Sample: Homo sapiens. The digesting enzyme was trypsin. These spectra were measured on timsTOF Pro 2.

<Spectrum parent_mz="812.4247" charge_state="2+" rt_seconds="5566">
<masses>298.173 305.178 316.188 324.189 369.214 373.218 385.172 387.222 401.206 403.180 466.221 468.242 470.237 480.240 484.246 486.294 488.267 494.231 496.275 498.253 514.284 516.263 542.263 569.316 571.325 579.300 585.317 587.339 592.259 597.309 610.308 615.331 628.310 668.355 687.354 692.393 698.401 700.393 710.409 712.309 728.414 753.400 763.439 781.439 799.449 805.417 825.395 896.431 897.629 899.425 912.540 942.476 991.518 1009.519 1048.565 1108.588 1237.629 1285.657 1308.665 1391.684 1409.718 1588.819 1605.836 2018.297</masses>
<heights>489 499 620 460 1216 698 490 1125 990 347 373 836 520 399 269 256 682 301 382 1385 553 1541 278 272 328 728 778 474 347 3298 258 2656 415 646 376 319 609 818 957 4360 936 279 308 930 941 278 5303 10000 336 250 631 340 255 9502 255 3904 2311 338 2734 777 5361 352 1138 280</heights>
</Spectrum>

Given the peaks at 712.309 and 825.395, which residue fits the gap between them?
The gap amounts to 113.086; the matching residue is leucine or isoleucine (L/I) at residue mass 113.084.

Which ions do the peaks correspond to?
305.178 [y3 +TGK], 468.242 [y4 +Y], 712.309 [y6 +DE], 825.395 [y7 +I], 896.431 [y8 +A], 1009.519 [y9 +L], 1108.588 [y10 +V], 1237.629 [y11 +E], 1308.665 [y12 +A], 1409.718 [y13 +T], 316.188 [b3 +TIT], 387.222 [b4 +A], 516.263 [b5 +E], 615.331 [b6 +V], 728.414 [b7 +L], 799.449 [b8 +A], 912.540 [b9 +I], 991.518 [y9-H2O], 610.308 [y11-H2O²⁺], 1391.684 [y13-H2O], 753.400 [y14-NH3²⁺], 298.173 [b3-H2O], 369.214 [b4-H2O], 498.253 [b5-H2O], 710.409 [b7-H2O], 781.439 [b8-H2O], 488.267 [a5], 587.339 [a6]

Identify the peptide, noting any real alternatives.
TITAEVLAIDEYTGK
Probability: 0.99
Competing matches: none in contention

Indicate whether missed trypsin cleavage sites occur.
None.

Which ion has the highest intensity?
The ion at m/z 896.431 is y8, corresponding to the last 8 residues (AIDEYTGK), charge 1+.